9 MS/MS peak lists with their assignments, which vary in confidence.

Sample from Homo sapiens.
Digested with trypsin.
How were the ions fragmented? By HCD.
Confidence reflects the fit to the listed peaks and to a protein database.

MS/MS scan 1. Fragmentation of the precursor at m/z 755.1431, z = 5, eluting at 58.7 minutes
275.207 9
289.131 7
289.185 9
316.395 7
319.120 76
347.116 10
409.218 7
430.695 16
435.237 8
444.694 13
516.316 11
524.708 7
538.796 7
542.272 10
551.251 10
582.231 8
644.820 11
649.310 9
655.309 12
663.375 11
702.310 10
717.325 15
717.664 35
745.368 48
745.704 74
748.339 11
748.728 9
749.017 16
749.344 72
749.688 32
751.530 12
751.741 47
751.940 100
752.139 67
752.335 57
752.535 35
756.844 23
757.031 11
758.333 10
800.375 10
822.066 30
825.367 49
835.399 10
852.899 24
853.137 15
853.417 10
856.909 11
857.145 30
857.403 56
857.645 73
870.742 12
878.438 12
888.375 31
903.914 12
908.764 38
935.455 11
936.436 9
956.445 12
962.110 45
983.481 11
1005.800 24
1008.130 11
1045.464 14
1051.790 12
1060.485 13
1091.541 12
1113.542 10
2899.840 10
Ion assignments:
| m/z | ion |
|---|---|
| 275.207 | y2 +KK |
| 435.237 | y3 +C(+57.02) |
| 758.333 | y5 +YC(+57.02) |
| 745.368 | y17^3 |
| 870.742 | y20^3 +FND |
| 908.764 | y21^3 +N |
| 962.110 | y22^3 +C(+57.02) |
| 347.116 | b2 +C(+57.02)W |
| 888.375 | b6 |
| 444.694 | b6^2 |
| 524.708 | b7^2 +C(+57.02) |
| 319.120 | a2 |
| 751.530 | prec-H2O^5 |
| 751.741 | prec-NH3^5 |
| 542.272 | int KFEH |
| 745.704 | y17^3 M+1 |
| 751.940 | prec-NH3^5 M+1 |
| 752.139 | prec-NH3^5 M+2 |
| 752.335 | prec-NH3^5 M+3 |
Proposed sequence: C(+57.02)WKFEHC(+57.02)NFNDVTTRLRENELTYYC(+57.02)C(+57.02)KK, 0.90
Explained intensity: 43% | Cleavages seen: 8 of 27

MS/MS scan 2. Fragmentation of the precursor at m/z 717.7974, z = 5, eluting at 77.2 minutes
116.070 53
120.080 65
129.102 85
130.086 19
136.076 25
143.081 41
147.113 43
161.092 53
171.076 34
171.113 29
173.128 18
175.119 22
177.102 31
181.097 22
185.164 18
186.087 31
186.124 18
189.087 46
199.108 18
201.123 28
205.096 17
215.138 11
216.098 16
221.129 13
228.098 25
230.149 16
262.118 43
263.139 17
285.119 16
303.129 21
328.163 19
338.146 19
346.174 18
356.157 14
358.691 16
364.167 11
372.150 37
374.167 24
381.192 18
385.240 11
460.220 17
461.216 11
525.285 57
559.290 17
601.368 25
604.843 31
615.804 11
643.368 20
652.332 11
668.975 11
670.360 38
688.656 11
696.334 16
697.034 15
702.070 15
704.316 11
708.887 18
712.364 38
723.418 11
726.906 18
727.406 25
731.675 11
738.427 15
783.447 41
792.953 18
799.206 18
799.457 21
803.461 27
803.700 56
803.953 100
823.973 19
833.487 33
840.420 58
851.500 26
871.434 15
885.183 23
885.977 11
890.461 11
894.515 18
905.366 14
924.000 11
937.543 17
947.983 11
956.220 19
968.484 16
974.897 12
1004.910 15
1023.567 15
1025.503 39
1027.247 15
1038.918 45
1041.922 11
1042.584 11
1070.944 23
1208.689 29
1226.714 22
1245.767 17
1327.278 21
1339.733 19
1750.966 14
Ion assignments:
| m/z | ion |
|---|---|
| 147.113 | y1 +K |
| 601.368 | y6 |
| 738.427 | y7 +H |
| 894.515 | y9 +GV |
| 1023.567 | y10 +E |
| 1208.689 | y12 +GK |
| 604.843 | y12^2 |
| 1339.733 | y13 +M |
| 670.360 | y13^2 |
| 726.906 | y14^2 +L |
| 783.447 | y15^2 +L |
| 1226.714 | y23^2 |
| 1004.910 | y28^3 |
| 1070.944 | y30^3 +PT |
| 189.087 | b2 +ST |
| 303.129 | b4 +GG |
| 374.167 | b5 +A |
| 129.102 | y1-H2O |
| 130.086 | y1-NH3 |
| 823.973 | y16-H2O^2 |
| 171.076 | b2-H2O |
| 228.098 | b3-H2O |
| 285.119 | b4-H2O |
| 356.157 | b5-H2O |
| 161.092 | a2 |
| 346.174 | a5 |
| 186.087 | int GGA |
| 216.098 | int TGG |
| 460.220 | int PTFN |
| 559.290 | int PTFNV |
| 120.080 | imm(F) |
| 727.406 | y14^2 M+1 |
Proposed sequence: STGGAPTFNVTVTKTDKTLVLLMGKEGVHGGLINK selected as M+1, 0.90
Explained intensity: 37% | Cleavages seen: 14 of 34

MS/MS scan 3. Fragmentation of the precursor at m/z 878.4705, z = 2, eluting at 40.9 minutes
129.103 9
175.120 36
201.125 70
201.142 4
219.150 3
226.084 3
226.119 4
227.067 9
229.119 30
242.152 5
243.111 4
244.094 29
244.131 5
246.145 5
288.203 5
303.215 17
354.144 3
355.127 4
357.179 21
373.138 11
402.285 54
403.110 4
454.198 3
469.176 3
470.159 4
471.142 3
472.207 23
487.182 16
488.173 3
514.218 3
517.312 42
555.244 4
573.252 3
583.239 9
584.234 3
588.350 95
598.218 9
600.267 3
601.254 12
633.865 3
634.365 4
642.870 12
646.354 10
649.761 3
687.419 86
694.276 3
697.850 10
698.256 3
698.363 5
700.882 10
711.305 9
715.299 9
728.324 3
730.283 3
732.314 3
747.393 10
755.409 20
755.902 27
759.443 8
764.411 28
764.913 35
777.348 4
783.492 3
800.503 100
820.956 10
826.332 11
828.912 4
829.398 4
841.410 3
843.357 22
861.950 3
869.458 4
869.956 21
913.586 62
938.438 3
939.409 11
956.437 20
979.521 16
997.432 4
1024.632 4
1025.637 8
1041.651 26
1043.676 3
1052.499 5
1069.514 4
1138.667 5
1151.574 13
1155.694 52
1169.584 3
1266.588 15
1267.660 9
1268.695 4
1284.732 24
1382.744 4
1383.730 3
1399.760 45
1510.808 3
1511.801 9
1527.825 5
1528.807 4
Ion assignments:
| m/z | ion |
|---|---|
| 175.120 | y1 +R |
| 303.215 | y2 +K |
| 402.285 | y3 +V |
| 517.312 | y4 +D |
| 588.350 | y5 +A |
| 687.419 | y6 +V |
| 800.503 | y7 +L |
| 913.586 | y8 +L |
| 1041.651 | y9 +Q |
| 1155.694 | y10 +N |
| 1284.732 | y11 +E |
| 642.870 | y11^2 |
| 1399.760 | y12 +D |
| 1527.825 | y13 +Q |
| 764.411 | y13^2 |
| 820.956 | y14^2 +I |
| 229.119 | b2 +DI |
| 357.179 | b3 +Q |
| 472.207 | b4 +D |
| 601.254 | b5 +E |
| 715.299 | b6 +N |
| 843.357 | b7 +Q |
| 956.437 | b8 +L |
| 1069.514 | b9 +L |
| 1138.667 | y10-NH3 |
| 633.865 | y11-H2O^2 |
| 1382.744 | y12-NH3 |
| 1510.808 | y13-NH3 |
| 755.409 | y13-H2O^2 |
| 755.902 | y13-NH3^2 |
| 454.198 | b4-H2O |
| 583.239 | b5-H2O |
| 826.332 | b7-NH3 |
| 939.409 | b8-NH3 |
| 1052.499 | b9-NH3 |
| 1151.574 | b10-NH3 |
| 201.125 | a2 |
| 573.252 | a5 |
| 869.458 | prec-H2O^2 |
| 869.956 | prec-NH3^2 |
| 242.152 | int IQ |
| 243.111 | int NQ |
| 244.094 | int QD |
| 355.127 | int QDE-H2O |
| 373.138 | int QDE |
| 487.182 | int QDEN |
| 634.365 | y11-H2O^2 M+1 |
| 764.913 | y13^2 M+1 |
Proposed sequence: DIQDENQLLVADVKR, 0.99
Explained intensity: 81% | Cleavages seen: 14 of 14

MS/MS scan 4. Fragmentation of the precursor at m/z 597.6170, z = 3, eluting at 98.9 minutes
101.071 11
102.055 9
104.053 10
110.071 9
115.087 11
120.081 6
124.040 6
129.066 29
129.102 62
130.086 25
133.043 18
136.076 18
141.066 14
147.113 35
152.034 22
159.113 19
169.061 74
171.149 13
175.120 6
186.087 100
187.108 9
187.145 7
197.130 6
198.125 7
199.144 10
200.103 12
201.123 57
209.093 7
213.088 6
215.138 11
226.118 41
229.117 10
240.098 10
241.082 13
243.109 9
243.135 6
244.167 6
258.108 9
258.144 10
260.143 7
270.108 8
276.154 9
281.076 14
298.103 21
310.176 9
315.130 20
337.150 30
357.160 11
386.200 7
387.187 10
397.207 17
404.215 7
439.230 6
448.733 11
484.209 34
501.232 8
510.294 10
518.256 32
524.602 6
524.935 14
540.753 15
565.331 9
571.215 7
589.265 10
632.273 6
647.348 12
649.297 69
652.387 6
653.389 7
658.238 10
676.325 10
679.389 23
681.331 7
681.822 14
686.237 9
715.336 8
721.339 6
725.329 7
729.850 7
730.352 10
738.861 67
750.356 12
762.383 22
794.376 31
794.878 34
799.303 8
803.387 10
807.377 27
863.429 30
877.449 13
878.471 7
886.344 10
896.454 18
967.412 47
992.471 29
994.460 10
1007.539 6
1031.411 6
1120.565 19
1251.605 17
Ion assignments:
| m/z | ion |
|---|---|
| 147.113 | y1 +K |
| 276.154 | y2 +E |
| 404.215 | y3 +Q |
| 518.256 | y4 +N |
| 649.297 | y5 +M |
| 762.383 | y6 +I |
| 863.429 | y7 +T |
| 992.471 | y8 +E |
| 1120.565 | y9 +K |
| 1251.605 | y10 +M |
| 738.861 | y12^2 +PQ |
| 803.387 | y13^2 +E |
| 186.087 | b2 +GQ |
| 315.130 | b3 +E |
| 129.102 | y1-H2O |
| 130.086 | y1-NH3 |
| 258.144 | y2-H2O |
| 386.200 | y3-H2O |
| 387.187 | y3-NH3 |
| 501.232 | y4-NH3 |
| 632.273 | y5-NH3 |
| 681.331 | y11-H2O^2 |
| 681.822 | y11-NH3^2 |
| 729.850 | y12-H2O^2 |
| 730.352 | y12-NH3^2 |
| 794.376 | y13-H2O^2 |
| 169.061 | b2-NH3 |
| 298.103 | b3-NH3 |
| 187.145 | int TI-CO |
| 197.130 | int TI-H2O |
| 198.125 | int PQ-CO |
| 215.138 | int TI |
| 226.118 | int PQ |
| 240.098 | int QE-H2O |
| 243.109 | int NQ |
| 258.108 | int QE |
| 260.143 | int MK |
| 357.160 | int PQM |
| 101.071 | imm(Q) |
| 102.055 | imm(E) |
| 104.053 | imm(M) |
| 794.878 | y13-H2O^2 M+1 |
Proposed sequence: GQEPQMKETIMNQEK, 0.99
Explained intensity: 55% | Cleavages seen: 12 of 14

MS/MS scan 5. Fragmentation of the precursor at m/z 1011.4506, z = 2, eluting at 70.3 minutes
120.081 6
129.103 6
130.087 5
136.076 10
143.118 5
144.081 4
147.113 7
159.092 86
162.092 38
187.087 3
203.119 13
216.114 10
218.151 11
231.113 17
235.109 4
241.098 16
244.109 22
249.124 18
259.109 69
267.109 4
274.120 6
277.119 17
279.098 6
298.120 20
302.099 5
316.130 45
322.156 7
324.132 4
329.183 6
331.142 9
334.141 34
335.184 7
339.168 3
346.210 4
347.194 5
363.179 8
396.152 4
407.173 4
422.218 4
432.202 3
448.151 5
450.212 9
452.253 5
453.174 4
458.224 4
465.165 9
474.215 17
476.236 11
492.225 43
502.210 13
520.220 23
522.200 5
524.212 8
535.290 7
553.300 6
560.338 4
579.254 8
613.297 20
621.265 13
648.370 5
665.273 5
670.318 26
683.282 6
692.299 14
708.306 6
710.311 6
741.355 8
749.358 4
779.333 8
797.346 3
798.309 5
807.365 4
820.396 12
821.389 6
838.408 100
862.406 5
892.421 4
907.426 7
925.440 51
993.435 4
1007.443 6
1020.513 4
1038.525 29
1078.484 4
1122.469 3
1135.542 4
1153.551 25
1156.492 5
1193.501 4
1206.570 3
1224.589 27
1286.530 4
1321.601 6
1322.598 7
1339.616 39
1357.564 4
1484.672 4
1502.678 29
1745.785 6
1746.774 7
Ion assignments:
| m/z | ion |
|---|---|
| 147.113 | y1 +K |
| 218.151 | y2 +A |
| 347.194 | y3 +E |
| 476.236 | y4 +E |
| 613.297 | y5 +H |
| 670.318 | y6 +G |
| 741.355 | y7 +A |
| 838.408 | y8 +P |
| 925.440 | y9 +S |
| 1038.525 | y10 +L |
| 1153.551 | y11 +D |
| 1224.589 | y12 +A |
| 1339.616 | y13 +D |
| 1502.678 | y14 +Y |
| 1745.785 | y16 +GW |
| 277.119 | b2 +(+42.01)-FS |
| 334.141 | b3 +G |
| 520.220 | b4 +W |
| 683.282 | b5 +Y |
| 798.309 | b6 +D |
| 129.103 | y1-H2O |
| 130.087 | y1-NH3 |
| 329.183 | y3-H2O |
| 458.224 | y4-H2O |
| 820.396 | y8-H2O |
| 821.389 | y8-NH3 |
| 907.426 | y9-H2O |
| 1020.513 | y10-H2O |
| 1135.542 | y11-H2O |
| 1206.570 | y12-H2O |
| 1321.601 | y13-H2O |
| 1322.598 | y13-NH3 |
| 1484.672 | y14-H2O |
| 259.109 | b2-H2O |
| 316.130 | b3-H2O |
| 502.210 | b4-H2O |
| 665.273 | b5-H2O |
| 162.092 | a1 |
| 249.124 | a2 |
| 492.225 | a4 |
| 216.114 | int GW-CO |
| 244.109 | int GW |
| 267.109 | int HE |
| 279.098 | int YD |
| 302.099 | int DAD |
| 324.132 | int GHE |
| 331.142 | int SGW |
| 363.179 | int PAGH |
| 396.152 | int HEE |
| 407.173 | int GWY |
| 453.174 | int GHEE |
| 465.165 | int YDAD |
| 522.200 | int GWYD |
| 621.265 | int PAGHEE |
| 120.081 | imm(F) |
| 136.076 | imm(Y) |
| 159.092 | imm(W) |
| 1746.774 | y16 M+1 |
Proposed sequence: (+42.01)-FSGWYDADLSPAGHEEAK, 0.99
Explained intensity: 78% | Cleavages seen: 16 of 17

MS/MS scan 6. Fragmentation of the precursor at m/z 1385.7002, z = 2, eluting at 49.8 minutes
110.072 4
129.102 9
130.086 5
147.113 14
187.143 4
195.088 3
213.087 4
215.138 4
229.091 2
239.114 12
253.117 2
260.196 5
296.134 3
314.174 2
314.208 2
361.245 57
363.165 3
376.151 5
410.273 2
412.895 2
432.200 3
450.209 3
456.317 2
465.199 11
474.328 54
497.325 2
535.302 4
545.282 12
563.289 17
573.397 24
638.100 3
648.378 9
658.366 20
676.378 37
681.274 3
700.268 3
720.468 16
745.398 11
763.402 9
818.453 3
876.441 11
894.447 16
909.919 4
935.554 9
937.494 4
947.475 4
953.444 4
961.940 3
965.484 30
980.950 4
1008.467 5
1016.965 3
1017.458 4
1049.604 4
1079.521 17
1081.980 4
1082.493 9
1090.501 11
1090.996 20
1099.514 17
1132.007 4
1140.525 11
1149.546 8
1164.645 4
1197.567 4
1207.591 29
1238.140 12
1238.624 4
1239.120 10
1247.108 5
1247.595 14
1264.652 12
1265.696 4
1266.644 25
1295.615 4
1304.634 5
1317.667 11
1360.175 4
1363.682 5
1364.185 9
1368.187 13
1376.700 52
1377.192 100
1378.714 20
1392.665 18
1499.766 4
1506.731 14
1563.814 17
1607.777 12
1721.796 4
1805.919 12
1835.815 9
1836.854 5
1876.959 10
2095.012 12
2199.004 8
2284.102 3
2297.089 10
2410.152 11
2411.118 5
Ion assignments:
| m/z | ion |
|---|---|
| 147.113 | y1 +K |
| 260.196 | y2 +L |
| 361.245 | y3 +T |
| 474.328 | y4 +I |
| 573.397 | y5 +V |
| 720.468 | y6 +F |
| 935.554 | y8 +SQ |
| 1049.604 | y9 +N |
| 1378.714 | y12 +NTN |
| 1563.814 | y14 +GQ |
| 1805.919 | y16 +NQ |
| 1876.959 | y17 +A |
| 2095.012 | y19 +SM |
| 1238.140 | y23^2 |
| 1266.644 | y24^2 +G |
| 239.114 | b2 +HT |
| 296.134 | b3 +G |
| 450.209 | b5 +PG |
| 563.289 | b6 +L |
| 676.378 | b7 +L |
| 763.402 | b8 +S |
| 894.447 | b9 +M |
| 965.484 | b10 +A |
| 1079.521 | b11 +N |
| 1207.591 | b12 +Q |
| 1392.665 | b14 +GQ |
| 1506.731 | b15 +N |
| 1607.777 | b16 +T |
| 1721.796 | b17 +N |
| 1835.815 | b18 +N |
| 961.940 | b19^2 +S |
| 1099.514 | b21^2 +QF |
| 2297.089 | b22 +V |
| 2410.152 | b23 +I |
| 129.102 | y1-H2O |
| 130.086 | y1-NH3 |
| 456.317 | y4-H2O |
| 432.200 | b5-H2O |
| 545.282 | b6-H2O |
| 658.366 | b7-H2O |
| 745.398 | b8-H2O |
| 876.441 | b9-H2O |
| 947.475 | b10-H2O |
| 1247.595 | b13-NH3 |
| 909.919 | b18-NH3^2 |
| 953.444 | b19-NH3^2 |
| 1016.965 | b20-H2O^2 |
| 1017.458 | b20-NH3^2 |
| 1090.501 | b21-H2O^2 |
| 1090.996 | b21-NH3^2 |
| 1140.525 | b22-NH3^2 |
| 1247.108 | b24-H2O^2 |
| 535.302 | a6 |
| 648.378 | a7 |
| 937.494 | a10 |
| 1376.700 | prec-H2O^2 |
| 1377.192 | prec-NH3^2 |
| 187.143 | int IT-CO |
| 215.138 | int IT |
| 229.091 | int NN |
| 314.208 | int LLS |
| 363.165 | int SQF |
| 110.072 | imm(H) |
Proposed sequence: HTGPGLLSMANQGQNTNNSQFVITLK, 0.99
Explained intensity: 82% | Cleavages seen: 22 of 25

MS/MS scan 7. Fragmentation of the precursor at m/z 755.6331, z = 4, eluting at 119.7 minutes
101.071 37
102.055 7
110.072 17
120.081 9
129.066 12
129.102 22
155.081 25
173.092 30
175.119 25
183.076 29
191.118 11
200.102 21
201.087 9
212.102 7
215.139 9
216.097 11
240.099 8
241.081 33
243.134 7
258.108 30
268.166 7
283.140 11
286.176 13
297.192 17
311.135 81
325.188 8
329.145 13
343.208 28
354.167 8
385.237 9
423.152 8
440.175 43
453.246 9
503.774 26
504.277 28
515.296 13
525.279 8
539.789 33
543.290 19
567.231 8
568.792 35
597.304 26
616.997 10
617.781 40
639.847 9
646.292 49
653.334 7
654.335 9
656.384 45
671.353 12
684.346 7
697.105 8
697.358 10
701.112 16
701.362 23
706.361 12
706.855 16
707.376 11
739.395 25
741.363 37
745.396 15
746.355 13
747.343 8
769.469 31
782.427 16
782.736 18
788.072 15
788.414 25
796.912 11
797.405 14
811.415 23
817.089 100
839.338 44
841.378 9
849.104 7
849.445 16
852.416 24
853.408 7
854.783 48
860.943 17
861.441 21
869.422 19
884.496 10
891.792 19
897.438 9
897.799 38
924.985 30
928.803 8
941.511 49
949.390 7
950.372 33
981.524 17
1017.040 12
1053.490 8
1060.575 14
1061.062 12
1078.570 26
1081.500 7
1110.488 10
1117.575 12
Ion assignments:
| m/z | ion |
|---|---|
| 175.119 | y1 +R |
| 656.384 | y5 |
| 769.469 | y6 +I |
| 385.237 | y6^2 |
| 884.496 | y7 +D |
| 941.511 | y8 +G |
| 1078.570 | y9 +H |
| 539.789 | y9^2 |
| 639.847 | y11^2 +SL |
| 739.395 | y13^2 +AQ |
| 796.912 | y14^2 +D |
| 860.943 | y15^2 +Q |
| 924.985 | y16^2 +K |
| 616.997 | y16^3 |
| 981.524 | y17^2 +I |
| 1017.040 | y18^2 +A |
| 1060.575 | y19^2 +S |
| 707.376 | y19^3 |
| 1117.575 | y20^2 +N |
| 745.396 | y20^3 |
| 788.072 | y21^3 +Q |
| 817.089 | y22^3 +S |
| 854.783 | y23^3 +L |
| 897.799 | y24^3 +E |
| 201.087 | b2 +EA |
| 329.145 | b3 +Q |
| 852.416 | y15-NH3^2 |
| 183.076 | b2-H2O |
| 311.135 | b3-H2O |
| 440.175 | b4-H2O |
| 102.055 | a1 |
| 173.092 | a2 |
| 200.102 | int AQ |
| 215.139 | int EL-CO |
| 216.097 | int SQ |
| 240.099 | int QE-H2O |
| 243.134 | int EL |
| 258.108 | int QE |
| 101.071 | imm(Q) |
| 110.072 | imm(H) |
| 788.414 | y21^3 M+1 |
| 861.441 | y15^2 M+1 |
Proposed sequence: EAQELSQNSAIKQDAQSLHGDIPQKQR, 0.99
Explained intensity: 52% | Cleavages seen: 20 of 26

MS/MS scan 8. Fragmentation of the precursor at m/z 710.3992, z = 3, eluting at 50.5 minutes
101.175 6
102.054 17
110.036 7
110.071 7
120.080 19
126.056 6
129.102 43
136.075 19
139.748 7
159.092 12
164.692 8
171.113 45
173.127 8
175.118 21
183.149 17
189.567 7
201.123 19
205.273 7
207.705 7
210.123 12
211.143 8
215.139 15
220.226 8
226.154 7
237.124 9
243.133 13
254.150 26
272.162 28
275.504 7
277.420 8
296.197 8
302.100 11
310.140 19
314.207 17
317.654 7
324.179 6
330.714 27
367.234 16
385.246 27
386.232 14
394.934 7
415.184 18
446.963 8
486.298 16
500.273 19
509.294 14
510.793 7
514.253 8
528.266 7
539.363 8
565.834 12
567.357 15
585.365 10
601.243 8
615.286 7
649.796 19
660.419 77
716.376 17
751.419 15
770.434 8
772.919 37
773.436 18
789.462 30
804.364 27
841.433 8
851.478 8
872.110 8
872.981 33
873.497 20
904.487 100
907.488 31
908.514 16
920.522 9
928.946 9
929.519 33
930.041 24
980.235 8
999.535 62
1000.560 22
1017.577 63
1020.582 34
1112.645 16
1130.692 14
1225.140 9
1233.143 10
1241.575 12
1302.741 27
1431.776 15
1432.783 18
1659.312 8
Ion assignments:
| m/z | ion |
|---|---|
| 175.118 | y1 +R |
| 660.419 | y5 |
| 330.714 | y5^2 |
| 789.462 | y6 +E |
| 904.487 | y7 +D |
| 1017.577 | y8 +L |
| 509.294 | y8^2 |
| 565.834 | y9^2 +I |
| 1431.776 | y12 +EGD |
| 716.376 | y12^2 |
| 772.919 | y13^2 +L |
| 872.981 | y15^2 +TV |
| 929.519 | y16^2 +L |
| 272.162 | b2 +(+42.01)-TK |
| 385.246 | b3 +L |
| 486.298 | b4 +T |
| 585.365 | b5 +V |
| 999.535 | b9 |
| 500.273 | b9^2 |
| 386.232 | y6-H2O^2 |
| 1000.560 | y8-NH3 |
| 1112.645 | y9-H2O |
| 920.522 | y16-H2O^2 |
| 254.150 | b2-H2O |
| 367.234 | b3-H2O |
| 567.357 | b5-H2O |
| 173.127 | int TV-CO |
| 201.123 | int TV |
| 215.139 | int LT |
| 243.133 | int LE |
| 296.197 | int LTV-H2O |
| 302.100 | int EGD |
| 314.207 | int LTV |
| 415.184 | int LEGD |
| 102.054 | imm(E) |
| 120.080 | imm(F) |
| 1432.783 | y12 M+1 |
Proposed sequence: (+42.01)-TKLTVLEGDILDEPFLKR, 0.99
Explained intensity: 57% | Cleavages seen: 11 of 17

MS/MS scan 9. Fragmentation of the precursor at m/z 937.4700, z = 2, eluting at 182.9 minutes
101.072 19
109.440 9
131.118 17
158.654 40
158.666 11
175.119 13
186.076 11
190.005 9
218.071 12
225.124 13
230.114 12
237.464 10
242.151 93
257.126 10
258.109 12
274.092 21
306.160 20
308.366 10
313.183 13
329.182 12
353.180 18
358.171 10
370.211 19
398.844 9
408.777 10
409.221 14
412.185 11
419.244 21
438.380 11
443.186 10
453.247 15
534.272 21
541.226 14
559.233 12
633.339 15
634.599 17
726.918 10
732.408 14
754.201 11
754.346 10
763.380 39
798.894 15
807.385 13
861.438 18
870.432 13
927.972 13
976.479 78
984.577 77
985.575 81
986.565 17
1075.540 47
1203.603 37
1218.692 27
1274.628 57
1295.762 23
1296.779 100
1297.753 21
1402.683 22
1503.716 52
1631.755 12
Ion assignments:
| m/z | ion |
|---|---|
| 175.119 | y1 +R |
| 306.160 | y2 +M |
| 419.244 | y3 +I |
| 534.272 | y4 +D |
| 633.339 | y5 +V |
| 732.408 | y6 +V |
| 861.438 | y7 +E |
| 976.479 | y8 +D |
| 1075.540 | y9 +V |
| 1203.603 | y10 +Q |
| 1274.628 | y11 +A |
| 1402.683 | y12 +Q |
| 242.151 | b2 +LQ |
| 370.211 | b3 +Q |
| 225.124 | b2-NH3 |
| 353.180 | b3-NH3 |
| 453.247 | b4-H2O |
| 927.972 | prec-H2O^2 |
| 358.171 | int QQT |
| 101.072 | imm(Q) |
Proposed sequence: LQQTQAQVDEVVDIMR selected as M+1, 0.55; alternatively LQQTQ(+0.98)AQVDEVVDIMR, 0.35